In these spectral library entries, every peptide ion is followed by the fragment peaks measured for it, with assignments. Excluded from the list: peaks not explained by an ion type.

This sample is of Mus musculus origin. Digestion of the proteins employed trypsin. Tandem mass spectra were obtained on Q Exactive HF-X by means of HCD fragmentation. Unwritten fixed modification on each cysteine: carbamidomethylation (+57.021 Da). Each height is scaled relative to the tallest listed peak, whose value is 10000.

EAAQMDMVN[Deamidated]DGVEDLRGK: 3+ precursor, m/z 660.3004
101.072 [3643] immonium Q
102.055 [2352] a1
104.053 [2499] immonium M
129.103 [4314] y1-H2O
147.113 [1093] y1
173.092 [5244] a2
183.077 [4446] b2-H2O
200.103 [8120] AQ internal
201.087 [5942] b2
219.080 [2144] MD-CO internal
247.075 [6465] MD internal
254.114 [3699] b3-H2O
271.140 [4941] AAQ internal
346.143 [1539] DMV internal
375.134 [1157] QMD internal
378.115 [4058] MDM internal
382.172 [5571] b4-H2O
400.182 [1104] b4
437.245 [2206] y8++
473.319 [4683] y4
494.757 [3284] y9++
552.271 [8818] y10++
588.347 [2201] y5
601.805 [5581] y11++
667.325 [4402] y12++
717.391 [4746] y6
724.839 [6587] y13++
790.359 [7388] y14++
845.879 [3799] y15-NH3++
873.482 [4961] y8
889.910 [1841] y16++
988.515 [3423] y9
1103.534 [10000] y10
1202.605 [2001] y11
Assignment confidence: near certain, 99%